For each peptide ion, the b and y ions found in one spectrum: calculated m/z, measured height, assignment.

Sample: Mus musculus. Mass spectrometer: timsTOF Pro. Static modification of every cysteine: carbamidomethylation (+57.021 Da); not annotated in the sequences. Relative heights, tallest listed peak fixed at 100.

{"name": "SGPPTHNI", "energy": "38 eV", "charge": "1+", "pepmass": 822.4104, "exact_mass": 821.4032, "peaks": [[383.204,47,"y3"],[440.214,56,"b5"],[484.251,57,"y4"],[577.273,38,"b6"],[581.304,77,"y5"],[678.357,100,"y6"],[691.316,52,"b7"],[735.378,57,"y7"]]}

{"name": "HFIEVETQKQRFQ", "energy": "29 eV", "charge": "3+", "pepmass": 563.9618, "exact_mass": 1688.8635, "peaks": [[353.703,69,"y5^2"],[398.219,50,"b3"],[450.246,50,"y3"],[468.257,68,"y7^2"],[492.743,63,"b8^2"],[527.261,100,"b4"],[578.305,62,"y4"],[582.312,59,"y9^2"],[626.330,31,"b5"],[646.833,77,"y10^2"],[703.375,74,"y11^2"],[706.399,44,"y5"],[755.372,71,"b6"],[776.910,96,"y12^2"],[834.458,54,"y6"],[856.420,47,"b7"],[935.506,39,"y7"]]}

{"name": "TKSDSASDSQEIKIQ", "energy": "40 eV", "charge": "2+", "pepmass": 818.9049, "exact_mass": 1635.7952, "peaks": [[388.255,29,"y3"],[432.209,51,"b4"],[590.278,57,"b6"],[630.382,100,"y5"],[677.310,62,"b7"],[792.337,65,"b8"],[845.473,52,"y7"],[960.500,14,"y8"],[1007.428,48,"b10"]]}

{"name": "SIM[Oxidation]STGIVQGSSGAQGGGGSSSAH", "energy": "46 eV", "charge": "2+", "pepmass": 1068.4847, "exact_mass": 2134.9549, "peaks": [[314.146,100,"y3"],[348.159,42,"b3"],[401.178,39,"y4"],[435.191,33,"b4"],[488.210,15,"y5"],[536.238,30,"b5"],[545.231,32,"y6"],[593.260,34,"b6"],[602.253,27,"y7"],[659.274,39,"y8"],[706.344,77,"b7"],[716.296,23,"y9"],[805.412,38,"b8"],[844.354,70,"y10"],[915.391,41,"y11"],[933.471,44,"b9"],[972.413,34,"y12"],[990.492,13,"b10"],[1059.445,42,"y13"],[1077.525,28,"b11"]]}